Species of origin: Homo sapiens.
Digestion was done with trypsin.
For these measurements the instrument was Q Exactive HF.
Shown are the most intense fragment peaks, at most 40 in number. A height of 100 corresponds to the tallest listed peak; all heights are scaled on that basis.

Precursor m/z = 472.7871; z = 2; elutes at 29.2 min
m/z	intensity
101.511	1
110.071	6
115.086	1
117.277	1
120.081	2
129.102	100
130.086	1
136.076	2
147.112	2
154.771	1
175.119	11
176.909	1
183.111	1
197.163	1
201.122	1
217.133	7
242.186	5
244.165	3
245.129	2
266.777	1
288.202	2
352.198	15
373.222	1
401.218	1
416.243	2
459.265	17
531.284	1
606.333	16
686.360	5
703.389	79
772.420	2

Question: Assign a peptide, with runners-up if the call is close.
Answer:
* LKPFGVQR (probable, 90%)
* KLFPNGLR (outside chance, 5%)

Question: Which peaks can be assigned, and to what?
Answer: 703.389: y6, 459.265: y4, 606.333: y5, 352.198: y6(2+), 175.119: y1, 217.133: PF-CO internal, 686.360: y6-NH3, 242.186: b2, 245.129: PF internal, 416.243: y7(2+), 120.081: F immonium, 401.218: PFGV internal, 373.222: KPF internal

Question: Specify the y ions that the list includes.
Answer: y1, y4, y5, y6 and y7.

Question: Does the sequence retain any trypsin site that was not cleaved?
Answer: None.

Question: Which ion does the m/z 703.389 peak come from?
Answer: The m/z 703.389 peak is y6, meaning the last 6 residues (PFGVQR), charge 1+.